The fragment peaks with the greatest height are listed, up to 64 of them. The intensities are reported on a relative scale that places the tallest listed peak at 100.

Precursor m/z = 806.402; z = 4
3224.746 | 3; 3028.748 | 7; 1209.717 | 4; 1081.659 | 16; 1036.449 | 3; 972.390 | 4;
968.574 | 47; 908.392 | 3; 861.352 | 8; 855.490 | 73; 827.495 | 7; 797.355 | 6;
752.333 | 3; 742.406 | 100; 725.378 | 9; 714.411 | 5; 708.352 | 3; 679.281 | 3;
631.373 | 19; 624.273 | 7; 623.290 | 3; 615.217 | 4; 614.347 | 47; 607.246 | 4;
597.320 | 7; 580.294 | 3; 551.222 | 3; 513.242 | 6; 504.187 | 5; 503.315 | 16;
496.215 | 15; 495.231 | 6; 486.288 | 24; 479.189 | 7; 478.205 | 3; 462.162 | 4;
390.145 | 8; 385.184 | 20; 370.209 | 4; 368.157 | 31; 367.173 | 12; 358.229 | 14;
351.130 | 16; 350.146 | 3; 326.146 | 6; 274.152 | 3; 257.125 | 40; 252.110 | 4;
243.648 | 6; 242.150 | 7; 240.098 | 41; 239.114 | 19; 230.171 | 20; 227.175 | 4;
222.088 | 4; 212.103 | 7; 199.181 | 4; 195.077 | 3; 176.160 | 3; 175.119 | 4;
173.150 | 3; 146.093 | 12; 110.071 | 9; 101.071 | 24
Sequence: (tmt)-QQQQLLIQQQQQQQQQQTQQNHM(ox)S (0.90)
Modified residues: a TMT 6/10/11-plex tag on the N-terminus and oxidation on M23; Elemental formula: C128[13C]4H217N44[15N]O47S; Calculated mass: 3221.5799 Da; Share of listed intensity explained: 66%; Bond coverage: 11 of 23; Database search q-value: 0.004; Order taken from the database: T18-Q20, H22-S24
Annotated peaks: 101.071: imm. Q; 110.071: imm. H; 199.181: internal-LL-CO; 227.175: internal-LL; 230.171: intact tag; 242.150: internal-QL; 252.110: internal-NH; 257.125: internal-QQ; 326.146: y3-CH4SO; 358.229: b1; 370.209: internal-QQL; 385.184: internal-QQQ; 390.145: y3; 486.288: b2; 504.187: y4; 513.242: internal-QQQQ; 597.320: b3-NH3; 614.347: b3; 615.217: y5-NH3; 714.411: a4; 725.378: b4-NH3; 742.406: b4; 797.355: y7-CH4SO; 827.495: a5; 855.490: b5; 861.352: y7; 968.574: b6; 972.390: y8-NH3; 1081.659: b7; 1209.717: b8

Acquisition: organism=Homo sapiens. Recorded for this sample: strain: iPSC line with NKX2-1 GFP and SFTPC tdTomato reporters; material: iPSC-derived alveolar epithelial type 2 cells; genotype: doxycycline-inducible KRAS G12D in AAVS1; extract: phosphopeptide enrichment; tmt mix: doxycycline vs vehicle. Digestion: trypsin. The peptides were measured on Q Exactive HF-X. Fragments with a clear isotope pattern were recalculated as singly charged ions.